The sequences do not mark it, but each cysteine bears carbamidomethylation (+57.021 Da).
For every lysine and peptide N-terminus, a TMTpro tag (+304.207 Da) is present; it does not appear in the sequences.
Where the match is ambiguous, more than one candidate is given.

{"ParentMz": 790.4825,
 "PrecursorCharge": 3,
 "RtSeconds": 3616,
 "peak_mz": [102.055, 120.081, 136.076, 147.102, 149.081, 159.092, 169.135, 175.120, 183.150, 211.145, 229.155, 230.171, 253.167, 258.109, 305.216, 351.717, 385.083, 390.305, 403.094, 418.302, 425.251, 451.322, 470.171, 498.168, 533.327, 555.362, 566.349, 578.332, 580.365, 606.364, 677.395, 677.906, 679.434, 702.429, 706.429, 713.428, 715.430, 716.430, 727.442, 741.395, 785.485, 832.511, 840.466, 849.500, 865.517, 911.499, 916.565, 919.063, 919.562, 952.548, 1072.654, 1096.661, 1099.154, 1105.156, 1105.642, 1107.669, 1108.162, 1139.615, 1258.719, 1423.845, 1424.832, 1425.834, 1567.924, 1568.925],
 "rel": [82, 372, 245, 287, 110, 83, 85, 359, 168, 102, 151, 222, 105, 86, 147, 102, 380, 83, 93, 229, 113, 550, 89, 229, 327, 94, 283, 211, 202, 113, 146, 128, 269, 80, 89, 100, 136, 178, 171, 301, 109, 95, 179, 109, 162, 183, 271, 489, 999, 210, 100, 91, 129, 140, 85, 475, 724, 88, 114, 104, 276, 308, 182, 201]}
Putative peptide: IDLRPVLGEGVPILASFLR
Reliability: very high, 99%
Mods: only the fixed ones | Formula: C104[13C]7H186N26[15N]2O28 | Theoretical neutral mass: 2368.4167 Da | Mass error: +3.8 ppm | Matched intensity: 36% | Bonds covered: 9 of 18 | Protein: Cullin-associated NEDD8-dissociated protein 1 (Cand1, Q6ZQ38) | Residues: 642-660 | Organism: Mus musculus | Precursor neutral mass: 2368.426 Da
Ions assigned: 102.055 [imm E] | 120.081 [imm F] | 175.120 [y_1] | 305.216 [tag ion] | 390.305 [a_1] | 418.302 [b_1] | 533.327 [b_2] | 677.395 [y_13-H2O^2+] | 677.906 [b_10^2+] | 706.429 [y_6] | 727.442 [b_11^2+] | 785.485 [b_4-NH3] | 832.511 [b_13^2+] | 916.565 [y_8] | 919.063 [y_17^2+] | 919.562 [y_17^2+ iso1] | 1072.654 [y_10] | 1258.719 [y_12] | 1567.924 [y_15] | 1568.925 [y_15 iso1]
Probable second peptide in the scan: LCYVALDFEQEMATAASSSSLEK, 4+, precursor 790.41. Ions: 451.322 [y_1] | 578.332 [b_2] | 580.365 [y_2] | 741.395 [b_3] | 840.466 [b_4] | 911.499 [b_5] | 1139.615 [b_7]

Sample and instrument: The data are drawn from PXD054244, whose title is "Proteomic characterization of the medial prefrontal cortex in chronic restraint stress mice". Biological source: Mus musculus. Experimental condition: material: medial prefrontal cortex. The digesting enzyme was trypsin. For these measurements the instrument was Orbitrap Fusion Lumos.